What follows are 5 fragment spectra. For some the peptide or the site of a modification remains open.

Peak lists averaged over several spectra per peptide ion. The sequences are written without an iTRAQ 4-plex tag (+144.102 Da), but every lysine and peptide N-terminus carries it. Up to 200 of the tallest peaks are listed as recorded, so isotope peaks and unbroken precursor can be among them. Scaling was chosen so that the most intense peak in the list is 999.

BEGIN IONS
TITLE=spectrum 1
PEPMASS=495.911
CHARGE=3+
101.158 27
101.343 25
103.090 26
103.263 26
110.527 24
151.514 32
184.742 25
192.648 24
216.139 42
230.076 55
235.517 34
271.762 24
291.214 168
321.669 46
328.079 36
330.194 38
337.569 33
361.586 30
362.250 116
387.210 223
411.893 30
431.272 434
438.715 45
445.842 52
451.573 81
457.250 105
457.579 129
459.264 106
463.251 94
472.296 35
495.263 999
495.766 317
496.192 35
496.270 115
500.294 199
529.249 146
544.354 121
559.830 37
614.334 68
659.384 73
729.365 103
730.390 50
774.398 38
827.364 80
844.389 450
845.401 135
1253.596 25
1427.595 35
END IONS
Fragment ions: 216.139 y3-H3PO4++, 230.076 internal-ND, 291.214 y1+, 321.669 y4++, 330.194 y5-H3PO4++, 362.250 y2+, 387.210 b2+, 431.272 y3-H3PO4+, 463.251 precursor-H3PO4+++, 472.296 a3+, 500.294 b3+, 529.249 y3+, 544.354 y4-H3PO4+, 614.334 b4+, 659.384 y5-H3PO4+, 729.365 b5+, 827.364 b6-NH3+, 844.389 b6+, 845.401 b6+ isotope
First choice: NQLNDDIS[+79.9663]AK - 99%
Modified residues: phosphorylation on S8 | Order taken from the database: N1-Q2

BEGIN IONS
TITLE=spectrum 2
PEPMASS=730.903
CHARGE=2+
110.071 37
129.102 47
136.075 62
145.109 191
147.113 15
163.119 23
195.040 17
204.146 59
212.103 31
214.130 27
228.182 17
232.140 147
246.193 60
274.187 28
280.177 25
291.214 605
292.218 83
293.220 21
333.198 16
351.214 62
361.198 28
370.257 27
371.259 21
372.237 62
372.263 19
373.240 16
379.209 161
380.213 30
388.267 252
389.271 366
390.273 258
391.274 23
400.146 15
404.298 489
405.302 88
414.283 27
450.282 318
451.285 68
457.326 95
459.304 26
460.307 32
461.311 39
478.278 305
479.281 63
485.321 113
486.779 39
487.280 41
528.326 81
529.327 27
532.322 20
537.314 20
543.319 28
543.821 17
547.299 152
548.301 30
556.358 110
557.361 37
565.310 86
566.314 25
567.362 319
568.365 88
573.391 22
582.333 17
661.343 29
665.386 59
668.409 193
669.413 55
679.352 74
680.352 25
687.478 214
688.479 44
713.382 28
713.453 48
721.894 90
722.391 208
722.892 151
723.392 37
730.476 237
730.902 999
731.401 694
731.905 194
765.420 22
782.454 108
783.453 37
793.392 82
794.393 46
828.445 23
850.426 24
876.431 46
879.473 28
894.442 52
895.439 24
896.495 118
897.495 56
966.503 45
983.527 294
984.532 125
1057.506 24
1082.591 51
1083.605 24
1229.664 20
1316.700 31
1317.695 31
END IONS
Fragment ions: 136.075 imm(Y), 145.109 cleaved tag, 204.146 a1+, 232.140 b1+, 274.187 y1-NH3+, 291.214 y1+, 292.218 y1+ isotope, 293.220 y1+ 2nd isotope, 351.214 a2+, 361.198 b2-H2O+, 379.209 b2+, 380.213 b2+ isotope, 404.298 y2+, 405.302 y2+ isotope, 450.282 a3+, 451.285 a3+ isotope, 478.278 b3+, 479.281 b3+ isotope, 537.314 a4+, 547.299 b4-H2O+, 548.301 b4-H2O+ isotope, 565.310 b4+, 566.314 b4+ isotope, 567.362 y3+, 568.365 y3+ isotope, 661.343 b5-H2O+, 668.409 y4+, 669.413 y4+ isotope, 679.352 b5+, 680.352 b5+ isotope, 721.894 precursor-H2O++, 722.391 precursor-NH3++, 722.892 precursor-NH3++ isotope, 723.392 precursor-NH3++ 2nd isotope, 730.902 precursor++, 731.401 precursor++ isotope, 731.905 precursor++ 2nd isotope, 765.420 y5-NH3+, 782.454 y5+, 783.453 y5+ isotope, 793.392 b6+, 794.393 b6+ isotope, 876.431 b7-H2O+, 879.473 y6-NH3+, 894.442 b7+, 895.439 b7+ isotope, 896.495 y6+, 897.495 y6+ isotope, 966.503 y7-NH3+, 983.527 y7+, 984.532 y7+ isotope, 1057.506 b8+, 1082.591 y8+, 1083.605 y8+ isotope, 1229.664 y9+
First choice: SFVSNNTYLK - 99%
Modified residues: only the fixed ones | Order taken from the database: none

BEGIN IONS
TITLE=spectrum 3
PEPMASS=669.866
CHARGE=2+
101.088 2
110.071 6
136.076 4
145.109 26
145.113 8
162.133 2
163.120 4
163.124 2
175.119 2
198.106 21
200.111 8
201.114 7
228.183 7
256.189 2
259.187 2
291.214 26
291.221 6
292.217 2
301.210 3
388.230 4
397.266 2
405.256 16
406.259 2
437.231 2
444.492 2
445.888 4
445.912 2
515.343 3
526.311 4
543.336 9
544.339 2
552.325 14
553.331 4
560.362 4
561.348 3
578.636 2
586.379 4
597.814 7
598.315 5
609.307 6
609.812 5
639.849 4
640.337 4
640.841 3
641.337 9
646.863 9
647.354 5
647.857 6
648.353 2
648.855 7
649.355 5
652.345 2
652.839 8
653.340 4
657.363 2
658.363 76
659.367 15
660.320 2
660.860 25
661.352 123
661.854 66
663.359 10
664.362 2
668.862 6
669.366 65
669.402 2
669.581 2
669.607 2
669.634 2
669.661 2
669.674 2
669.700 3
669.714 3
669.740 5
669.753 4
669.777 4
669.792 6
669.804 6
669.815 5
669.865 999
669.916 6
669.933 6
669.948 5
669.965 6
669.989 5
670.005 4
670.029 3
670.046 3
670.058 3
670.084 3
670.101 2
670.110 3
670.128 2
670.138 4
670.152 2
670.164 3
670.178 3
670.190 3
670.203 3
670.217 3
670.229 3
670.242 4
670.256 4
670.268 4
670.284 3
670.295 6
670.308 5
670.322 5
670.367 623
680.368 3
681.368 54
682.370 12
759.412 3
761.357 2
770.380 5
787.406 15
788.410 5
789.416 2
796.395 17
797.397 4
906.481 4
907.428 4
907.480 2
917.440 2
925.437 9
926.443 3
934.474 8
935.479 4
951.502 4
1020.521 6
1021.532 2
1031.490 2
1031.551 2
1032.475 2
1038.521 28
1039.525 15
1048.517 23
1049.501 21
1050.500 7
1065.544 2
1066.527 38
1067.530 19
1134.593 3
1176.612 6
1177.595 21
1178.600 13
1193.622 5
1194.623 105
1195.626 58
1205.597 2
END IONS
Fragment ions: 145.109 cleaved tag, 291.214 y1+, 292.217 y1+ isotope, 301.210 b1+, 388.230 y2-NH3+, 397.266 b2-NH3+, 405.256 y2+, 406.259 y2+ isotope, 515.343 a3+, 526.311 b3-NH3+, 543.336 b3+, 544.339 b3+ isotope, 552.325 y3+, 553.331 y3+ isotope, 641.337 b4-NH3+, 658.363 b4+, 659.367 b4+ isotope, 660.860 precursor-H2O++, 661.352 precursor-NH3++, 661.854 precursor-NH3++ isotope, 663.359 y4-H2O+, 664.362 y4-H2O+ isotope, 669.865 precursor++, 681.368 y4+, 682.370 y4+ isotope, 759.412 a5+, 770.380 b5-NH3+, 787.406 b5+, 788.410 b5+ isotope, 789.416 b5+ 2nd isotope, 796.395 y5+, 797.397 y5+ isotope, 906.481 a6+, 907.428 y6-H2O+, 907.480 a6+ isotope, 917.440 b6-NH3+, 925.437 y6+, 926.443 y6+ isotope, 934.474 b6+, 935.479 b6+ isotope, 1020.521 a7+, 1021.532 a7+ isotope, 1031.490 b7-NH3+, 1038.521 y7+, 1039.525 y7+ isotope, 1048.517 b7+
First choice: RIEDEFNK - 99%
Modified residues: only the fixed ones | Order taken from the database: none

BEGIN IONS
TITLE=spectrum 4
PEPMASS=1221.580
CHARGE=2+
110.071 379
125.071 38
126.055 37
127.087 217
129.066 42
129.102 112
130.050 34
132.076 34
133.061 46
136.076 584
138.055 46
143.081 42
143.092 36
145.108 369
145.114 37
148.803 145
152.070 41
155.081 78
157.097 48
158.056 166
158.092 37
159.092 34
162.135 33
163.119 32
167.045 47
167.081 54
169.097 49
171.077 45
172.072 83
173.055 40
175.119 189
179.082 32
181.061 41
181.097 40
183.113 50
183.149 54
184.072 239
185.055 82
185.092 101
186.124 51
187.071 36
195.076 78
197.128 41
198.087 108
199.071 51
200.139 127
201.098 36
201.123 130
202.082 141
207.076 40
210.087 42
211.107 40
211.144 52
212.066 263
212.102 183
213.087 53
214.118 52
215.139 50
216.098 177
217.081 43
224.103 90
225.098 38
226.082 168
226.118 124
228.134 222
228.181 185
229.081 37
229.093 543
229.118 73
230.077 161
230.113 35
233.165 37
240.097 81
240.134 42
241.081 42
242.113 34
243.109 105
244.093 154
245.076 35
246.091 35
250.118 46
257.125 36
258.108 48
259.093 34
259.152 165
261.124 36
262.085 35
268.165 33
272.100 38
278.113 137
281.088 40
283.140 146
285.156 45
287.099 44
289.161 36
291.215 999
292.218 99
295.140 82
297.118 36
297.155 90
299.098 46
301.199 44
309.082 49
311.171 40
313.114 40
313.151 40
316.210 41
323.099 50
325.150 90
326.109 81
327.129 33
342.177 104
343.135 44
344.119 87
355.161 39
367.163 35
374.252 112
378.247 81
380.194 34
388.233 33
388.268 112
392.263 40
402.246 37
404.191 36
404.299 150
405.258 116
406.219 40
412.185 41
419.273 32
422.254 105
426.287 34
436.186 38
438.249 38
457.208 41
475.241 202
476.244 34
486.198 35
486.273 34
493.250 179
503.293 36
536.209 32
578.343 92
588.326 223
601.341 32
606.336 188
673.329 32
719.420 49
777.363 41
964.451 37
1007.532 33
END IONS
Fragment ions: 145.108 cleaved tag, 259.152 b1+, 291.215 y1+, 292.218 y1+ isotope, 406.219 b2+, 422.254 y2+, 475.241 b3-H2O+, 476.244 b3-H2O+ isotope, 493.250 b3+, 578.343 a4+, 588.326 b4-H2O+, 606.336 b4+, 719.420 b5+
First choice: NFSLIS[+79.9663]NSM[+15.9949]TSNELLEMK - 60%; else NFSLISNS[+79.9663]M[+15.9949]TSNELLEMK - 10%; else NFSLISNSM[+15.9949]TS[+79.9663]NELLEMK - 10%; else NFSLISNSM[+15.9949]T[+79.9663]SNELLEMK - 5%

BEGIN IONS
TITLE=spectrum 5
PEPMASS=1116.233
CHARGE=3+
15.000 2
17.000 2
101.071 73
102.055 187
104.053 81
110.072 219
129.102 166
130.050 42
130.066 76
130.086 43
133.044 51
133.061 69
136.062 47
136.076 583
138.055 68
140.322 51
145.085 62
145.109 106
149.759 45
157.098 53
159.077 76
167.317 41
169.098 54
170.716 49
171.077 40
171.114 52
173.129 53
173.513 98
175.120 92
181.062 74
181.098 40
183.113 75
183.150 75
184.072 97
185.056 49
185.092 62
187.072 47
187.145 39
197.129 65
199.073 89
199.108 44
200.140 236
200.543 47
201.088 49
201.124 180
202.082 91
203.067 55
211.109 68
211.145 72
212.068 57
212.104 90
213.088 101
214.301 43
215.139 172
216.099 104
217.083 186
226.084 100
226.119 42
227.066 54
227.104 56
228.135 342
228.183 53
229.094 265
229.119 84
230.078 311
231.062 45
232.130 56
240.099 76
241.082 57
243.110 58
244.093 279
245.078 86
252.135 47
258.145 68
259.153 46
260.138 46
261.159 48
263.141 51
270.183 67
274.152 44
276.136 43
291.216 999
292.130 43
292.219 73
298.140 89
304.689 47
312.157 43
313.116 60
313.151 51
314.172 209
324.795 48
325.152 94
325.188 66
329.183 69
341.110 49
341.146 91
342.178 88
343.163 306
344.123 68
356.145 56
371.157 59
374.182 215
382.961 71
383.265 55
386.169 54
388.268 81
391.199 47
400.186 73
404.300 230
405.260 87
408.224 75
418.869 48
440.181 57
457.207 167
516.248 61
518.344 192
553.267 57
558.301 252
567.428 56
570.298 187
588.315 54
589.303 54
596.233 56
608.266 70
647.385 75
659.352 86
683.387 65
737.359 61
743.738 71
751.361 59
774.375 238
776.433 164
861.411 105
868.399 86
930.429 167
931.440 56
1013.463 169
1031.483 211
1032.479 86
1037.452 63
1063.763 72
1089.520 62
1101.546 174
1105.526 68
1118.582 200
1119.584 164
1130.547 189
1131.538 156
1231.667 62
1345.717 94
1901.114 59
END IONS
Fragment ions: 102.055 imm(E), 145.109 cleaved tag, 259.153 b1+, 291.216 y1+, 292.219 y1+ isotope, 342.178 internal-NIN, 343.163 internal-IND, 374.182 b2+, 404.300 y2+, 457.207 internal-NIND, 518.344 y3+, 558.301 b4+, 647.385 y4+, 659.352 b5+, 774.375 b6+, 776.433 y5+, 861.411 b7+, 930.429 b8-H2O+, 931.440 b8-H2O+ isotope, 1031.483 b9-H2O+, 1032.479 b9-H2O+ isotope, 1101.546 y8-NH3+, 1118.582 y8+, 1119.584 y8+ isotope, 1130.547 b10-H2O+, 1131.538 b10-H2O+ isotope, 1231.667 y9+, 1345.717 y10+
First choice: NDIATDSSTVNGININDININDIEENIK - 90%
Modified residues: only the fixed ones | Order taken from the database: I3-A4, S8-I18, N21-I23

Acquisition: Taxon: Plasmodium falciparum. Fragment ions were generated by HCD.